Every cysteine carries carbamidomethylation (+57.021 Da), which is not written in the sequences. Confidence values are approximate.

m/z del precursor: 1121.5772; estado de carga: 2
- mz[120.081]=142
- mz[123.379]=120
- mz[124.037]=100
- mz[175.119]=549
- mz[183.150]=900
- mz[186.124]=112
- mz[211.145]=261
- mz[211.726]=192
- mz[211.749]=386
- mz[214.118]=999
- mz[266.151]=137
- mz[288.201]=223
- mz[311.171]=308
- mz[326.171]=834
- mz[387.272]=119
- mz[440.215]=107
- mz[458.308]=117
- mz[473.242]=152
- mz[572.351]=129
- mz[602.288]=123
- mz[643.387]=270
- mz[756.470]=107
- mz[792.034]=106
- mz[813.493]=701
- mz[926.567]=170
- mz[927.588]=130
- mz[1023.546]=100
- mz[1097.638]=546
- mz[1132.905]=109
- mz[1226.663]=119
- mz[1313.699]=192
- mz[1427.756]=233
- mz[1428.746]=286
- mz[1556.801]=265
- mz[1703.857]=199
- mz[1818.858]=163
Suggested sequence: VNPIDFENSEGNLGLANAVLR
Probability: 0.99
Modifications: none
Formula: C97H156N28O33
Error: +0.4 ppm
Explained intensity: 77%
Bonds covered: 16 of 20
Taxon: Cupriavidus necator
Order not shown by the fragments: V1-N2, I4-D5, S9-E10, G11-N12
Peak annotations:
- mz[120.081]=142 immonium F
- mz[123.379]=120 none
- mz[124.037]=100 none
- mz[175.119]=549 y1
- mz[183.150]=900 int PI-CO
- mz[186.124]=112 a2
- mz[211.145]=261 int PI
- mz[211.726]=192 none
- mz[211.749]=386 none
- mz[214.118]=999 b2
- mz[266.151]=137 none
- mz[288.201]=223 y2
- mz[311.171]=308 b3
- mz[326.171]=834 int PID
- mz[387.272]=119 y3
- mz[440.215]=107 int NPID
- mz[458.308]=117 y4
- mz[473.242]=152 none
- mz[572.351]=129 y5
- mz[602.288]=123 none
- mz[643.387]=270 y6
- mz[756.470]=107 y7
- mz[792.034]=106 none
- mz[813.493]=701 y8
- mz[926.567]=170 y9
- mz[927.588]=130 none
- mz[1023.546]=100 none
- mz[1097.638]=546 y11
- mz[1132.905]=109 none
- mz[1226.663]=119 none
- mz[1313.699]=192 y13
- mz[1427.756]=233 y14
- mz[1428.746]=286 none
- mz[1556.801]=265 y15
- mz[1703.857]=199 y16
- mz[1818.858]=163 none

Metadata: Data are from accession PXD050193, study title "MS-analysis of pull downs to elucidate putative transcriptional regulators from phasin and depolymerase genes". Source species: Cupriavidus necator H16. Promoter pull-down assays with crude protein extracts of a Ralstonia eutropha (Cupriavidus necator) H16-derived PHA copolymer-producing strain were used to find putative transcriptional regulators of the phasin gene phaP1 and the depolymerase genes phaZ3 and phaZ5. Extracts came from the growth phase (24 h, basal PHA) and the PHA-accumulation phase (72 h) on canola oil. Sample details: strain: Re2058/pCB113 (derived from H16); material: promoter pull-down eluate from crude protein extract; medium: mineral salts medium with canola oil and urea; treatment: promoter DNA pull-down. Protein cleavage by trypsin. Instrument = Q Exactive HF. Where isotope peaks gave a fragment's charge, it was converted to its singly charged m/z.